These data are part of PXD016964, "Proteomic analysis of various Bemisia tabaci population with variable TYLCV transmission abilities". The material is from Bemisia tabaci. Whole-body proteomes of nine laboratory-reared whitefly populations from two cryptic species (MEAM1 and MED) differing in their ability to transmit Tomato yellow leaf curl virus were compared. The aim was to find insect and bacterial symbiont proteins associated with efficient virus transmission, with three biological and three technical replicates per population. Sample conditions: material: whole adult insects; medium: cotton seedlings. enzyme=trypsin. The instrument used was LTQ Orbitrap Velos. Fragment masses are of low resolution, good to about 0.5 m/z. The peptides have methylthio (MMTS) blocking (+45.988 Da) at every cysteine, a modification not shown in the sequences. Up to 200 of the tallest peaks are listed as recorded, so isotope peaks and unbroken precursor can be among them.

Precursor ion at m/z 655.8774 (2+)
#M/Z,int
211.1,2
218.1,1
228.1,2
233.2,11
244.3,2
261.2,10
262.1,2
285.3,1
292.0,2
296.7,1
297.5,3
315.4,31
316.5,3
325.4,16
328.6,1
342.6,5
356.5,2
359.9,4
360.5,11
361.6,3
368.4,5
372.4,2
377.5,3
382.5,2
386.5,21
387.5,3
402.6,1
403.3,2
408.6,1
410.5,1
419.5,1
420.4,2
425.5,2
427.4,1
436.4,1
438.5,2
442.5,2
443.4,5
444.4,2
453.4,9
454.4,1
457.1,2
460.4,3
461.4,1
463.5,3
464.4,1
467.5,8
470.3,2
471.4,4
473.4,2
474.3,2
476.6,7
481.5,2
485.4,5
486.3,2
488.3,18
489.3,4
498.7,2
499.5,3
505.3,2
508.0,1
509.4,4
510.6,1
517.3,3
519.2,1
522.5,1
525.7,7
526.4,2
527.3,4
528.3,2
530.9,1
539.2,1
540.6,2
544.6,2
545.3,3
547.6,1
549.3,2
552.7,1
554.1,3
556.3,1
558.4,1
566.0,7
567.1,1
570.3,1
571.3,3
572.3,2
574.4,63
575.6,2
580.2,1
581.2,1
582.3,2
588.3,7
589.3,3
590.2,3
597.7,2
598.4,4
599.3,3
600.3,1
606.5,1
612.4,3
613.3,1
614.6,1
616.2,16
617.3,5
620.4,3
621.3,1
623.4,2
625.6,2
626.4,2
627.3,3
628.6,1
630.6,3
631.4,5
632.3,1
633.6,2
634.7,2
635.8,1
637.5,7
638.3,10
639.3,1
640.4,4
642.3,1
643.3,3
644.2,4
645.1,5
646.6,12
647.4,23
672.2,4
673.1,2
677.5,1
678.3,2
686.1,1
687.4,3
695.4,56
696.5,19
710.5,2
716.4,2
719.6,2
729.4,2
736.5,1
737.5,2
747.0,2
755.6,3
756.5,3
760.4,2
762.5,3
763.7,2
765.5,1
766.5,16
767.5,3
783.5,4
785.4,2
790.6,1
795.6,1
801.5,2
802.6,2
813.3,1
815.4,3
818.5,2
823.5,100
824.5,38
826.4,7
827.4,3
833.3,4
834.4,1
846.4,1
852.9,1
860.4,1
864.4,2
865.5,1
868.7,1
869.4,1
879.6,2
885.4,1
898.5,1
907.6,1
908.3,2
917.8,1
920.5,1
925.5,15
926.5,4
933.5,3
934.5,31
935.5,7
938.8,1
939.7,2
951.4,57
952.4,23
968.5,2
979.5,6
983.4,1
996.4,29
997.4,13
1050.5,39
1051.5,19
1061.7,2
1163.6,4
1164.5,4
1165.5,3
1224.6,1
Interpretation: YPVQGAPIVAPAK
Est. probability: 99%
PTMs: none | Theoretical neutral mass: 1309.7394 Da | Share of listed intensity explained: 58% | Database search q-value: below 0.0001 | Organism: Bemisia tabaci | Observed mass: 1309.740 Da | Order taken from the database: P7-I8, P11-K13
Annotation: [(315.4, "y3"), (386.5, "y4"), (485.4, "y5"), (695.4, "y7"), (766.5, "y8"), (823.5, "y9"), (951.4, "y10"), (1050.5, "y11"), (574.4, "y12(2+)"), (261.2, "b2"), (488.3, "b4"), (545.3, "b5"), (616.2, "b6"), (826.4, "b8"), (925.5, "b9"), (996.4, "b10"), (470.3, "b4-H2O"), (471.4, "b4-NH3"), (527.3, "b5-H2O"), (979.5, "b10-NH3"), (233.2, "a2"), (517.3, "a5"), (387.5, "y4 13C"), (486.3, "y5 13C"), (489.3, "b4 13C"), (617.3, "b6 13C"), (696.5, "y7 13C"), (767.5, "y8 13C"), (824.5, "y9 13C"), (827.4, "b8 13C"), (926.5, "b9 13C"), (952.4, "y10 13C"), (997.4, "b10 13C"), (1051.5, "y11 13C")]